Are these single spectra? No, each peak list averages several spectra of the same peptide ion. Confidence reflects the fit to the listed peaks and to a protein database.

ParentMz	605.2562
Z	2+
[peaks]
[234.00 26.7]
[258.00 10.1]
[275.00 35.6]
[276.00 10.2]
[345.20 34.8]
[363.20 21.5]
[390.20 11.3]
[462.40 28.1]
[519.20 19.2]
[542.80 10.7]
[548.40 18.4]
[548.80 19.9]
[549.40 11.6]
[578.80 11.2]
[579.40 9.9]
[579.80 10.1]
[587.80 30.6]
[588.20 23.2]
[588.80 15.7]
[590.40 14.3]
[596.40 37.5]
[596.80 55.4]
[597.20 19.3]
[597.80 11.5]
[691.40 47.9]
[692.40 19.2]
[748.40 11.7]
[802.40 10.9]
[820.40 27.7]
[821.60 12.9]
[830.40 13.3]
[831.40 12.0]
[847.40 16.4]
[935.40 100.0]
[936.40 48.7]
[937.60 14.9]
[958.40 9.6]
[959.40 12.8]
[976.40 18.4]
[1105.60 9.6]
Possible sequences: {"NC[Carbamidomethyl]DETQVESK": "99%"}
Elemental formula: C46H76N14O22S | Bonds covered: 8 of 9 | Order not fixed by the main ion series: S9-K10
Peak labels: b2-NH3 = 258.00, b2 = 275.00, y3-H2O = 345.20, y3 = 363.20, b3 = 390.20, y4 = 462.40, b4 = 519.20, y9 2+ = 548.40, y5 = 590.40, precursor-H2O 2+ = 596.40, y6 = 691.40, y6 isotope = 692.40, b6 = 748.40, y7-H2O = 802.40, y7 = 820.40, y7 isotope = 821.60, b7-NH3 = 830.40, b7 = 847.40, y8 = 935.40, y8 isotope = 936.40, b8-H2O = 958.40, b8-NH3 = 959.40, b8 = 976.40

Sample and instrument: Material from Danio rerio was analysed. Fragmentation technique: CID. Fragment m/z values are accurate only to about 0.5.